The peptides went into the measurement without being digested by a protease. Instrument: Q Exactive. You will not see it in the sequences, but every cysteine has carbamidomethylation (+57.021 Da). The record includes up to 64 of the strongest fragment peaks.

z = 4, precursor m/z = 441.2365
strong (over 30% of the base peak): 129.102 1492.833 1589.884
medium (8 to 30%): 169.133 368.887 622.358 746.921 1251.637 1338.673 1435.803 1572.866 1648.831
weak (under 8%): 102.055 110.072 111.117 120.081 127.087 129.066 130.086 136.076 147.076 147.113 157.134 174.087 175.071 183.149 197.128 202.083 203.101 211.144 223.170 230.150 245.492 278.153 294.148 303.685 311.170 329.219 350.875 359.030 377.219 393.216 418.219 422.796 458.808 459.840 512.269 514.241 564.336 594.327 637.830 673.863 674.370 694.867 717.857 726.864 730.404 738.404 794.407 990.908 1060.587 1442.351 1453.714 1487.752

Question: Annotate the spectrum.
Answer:
- 147.113: y1 +K
- 294.148: y2 +M(ox)
- 393.216: y3 +V
- 622.358: y5 +TK
- 794.407: y7 +GD
- 1251.637: y11
- 1338.673: y12 +S
- 726.864: y13²⁺ +N
- 1648.831: y15 +PV
- 211.144: b2 +LP
- 129.102: y1-H2O
- 130.086: y1-NH3
- 230.150: y2-CH4SO
- 329.219: y3-CH4SO
- 730.404: y7-CH4SO
- 694.867: y13-CH4SO²⁺
- 717.857: y13-H2O²⁺
- 183.149: a2
- 311.170: internal-PVN

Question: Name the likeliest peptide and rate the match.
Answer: LPVNSPMTKGDTKVM(ox)K, probability 0.99